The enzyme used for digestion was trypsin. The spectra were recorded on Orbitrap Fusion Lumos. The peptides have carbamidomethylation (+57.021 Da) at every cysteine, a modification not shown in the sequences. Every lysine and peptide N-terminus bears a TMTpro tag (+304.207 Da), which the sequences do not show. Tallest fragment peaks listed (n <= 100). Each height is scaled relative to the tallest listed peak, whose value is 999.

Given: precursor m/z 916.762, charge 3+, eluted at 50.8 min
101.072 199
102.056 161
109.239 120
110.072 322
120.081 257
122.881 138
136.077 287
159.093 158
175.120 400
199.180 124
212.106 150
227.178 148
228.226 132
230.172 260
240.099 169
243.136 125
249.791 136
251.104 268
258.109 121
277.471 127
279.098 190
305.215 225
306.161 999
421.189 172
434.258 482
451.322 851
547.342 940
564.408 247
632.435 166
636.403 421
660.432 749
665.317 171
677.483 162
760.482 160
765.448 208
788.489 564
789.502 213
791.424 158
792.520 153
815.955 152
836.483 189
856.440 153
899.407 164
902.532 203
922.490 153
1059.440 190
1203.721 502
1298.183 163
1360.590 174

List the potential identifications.
ELLQNADDANATECSFMIDMR [99%]

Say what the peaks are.
101.072 -> immonium Q, 102.056 -> immonium E, 120.081 -> immonium F, 175.120 -> y(1), 199.180 -> internal-LL-CO, 227.178 -> internal-LL, 305.215 -> intact tag, 306.161 -> y(2), 421.189 -> y(3), 434.258 -> b(1), 547.342 -> b(2), 632.435 -> a(3), 660.432 -> b(3), 665.317 -> y(5), 788.489 -> b(4), 899.407 -> y(7), 902.532 -> b(5), 1059.440 -> y(8), 1360.590 -> y(11)

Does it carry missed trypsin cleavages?
No site was missed.

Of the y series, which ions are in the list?
y1, y2, y3, y5, y7, y8 and y11.